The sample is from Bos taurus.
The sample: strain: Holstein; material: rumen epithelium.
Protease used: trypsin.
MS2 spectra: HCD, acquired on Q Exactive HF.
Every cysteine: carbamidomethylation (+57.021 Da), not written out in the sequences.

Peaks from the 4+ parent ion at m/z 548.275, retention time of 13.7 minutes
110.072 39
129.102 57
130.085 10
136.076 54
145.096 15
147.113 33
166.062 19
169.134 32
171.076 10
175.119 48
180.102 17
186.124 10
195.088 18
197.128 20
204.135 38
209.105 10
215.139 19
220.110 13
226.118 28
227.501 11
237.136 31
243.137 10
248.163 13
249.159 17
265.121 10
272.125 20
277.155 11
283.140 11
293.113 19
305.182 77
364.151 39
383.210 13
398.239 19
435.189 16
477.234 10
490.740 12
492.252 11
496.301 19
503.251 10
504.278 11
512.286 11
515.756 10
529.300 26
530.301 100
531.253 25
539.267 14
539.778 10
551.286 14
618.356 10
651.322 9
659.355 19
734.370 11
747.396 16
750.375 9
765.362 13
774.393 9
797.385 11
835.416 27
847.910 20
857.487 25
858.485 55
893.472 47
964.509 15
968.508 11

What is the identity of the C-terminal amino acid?
R, arginine.

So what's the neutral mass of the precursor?
2189.071 Da = 4 × (m/z − 1.00728).

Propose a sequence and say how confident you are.
GNKPVTYEEAHAPHYIAHR, 0.99

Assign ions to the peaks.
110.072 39 Imm-H
129.102 57 ?
130.085 10 ?
136.076 54 Imm-Y
145.096 15 ?
147.113 33 ?
166.062 19 ?
169.134 32 ?
171.076 10 ?
175.119 48 y1
180.102 17 ?
186.124 10 ?
195.088 18 ?
197.128 20 ?
204.135 38 ?
209.105 10 ?
215.139 19 ?
220.110 13 ?
226.118 28 ?
227.501 11 ?
237.136 31 ?
243.137 10 ?
248.163 13 ?
249.159 17 ?
265.121 10 ?
272.125 20 ?
277.155 11 ?
283.140 11 b3-NH3
293.113 19 ?
305.182 77 ?
364.151 39 ?
383.210 13 y3
398.239 19 ?
435.189 16 ?
477.234 10 ?
490.740 12 ?
492.252 11 ?
496.301 19 y4
503.251 10 ?
504.278 11 ?
512.286 11 ?
515.756 10 ?
529.300 26 ?
530.301 100 ?
531.253 25 ?
539.267 14 ?
539.778 10 ?
551.286 14 y9(2+)
618.356 10 ?
651.322 9 y11(2+)
659.355 19 y5
734.370 11 ?
747.396 16 ?
750.375 9 ?
765.362 13 ?
774.393 9 ?
797.385 11 y13(2+)
835.416 27 ?
847.910 20 b15(2+)
857.487 25 ?
858.485 55 ?
893.472 47 y7
964.509 15 y8
968.508 11 ?

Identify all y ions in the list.
y1, y3, y4, y5, y7, y8, y9, y11 and y13.

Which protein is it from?
Small ribosomal subunit protein uS3m (MRPS24, Q2M2T7), residues 47 to 65.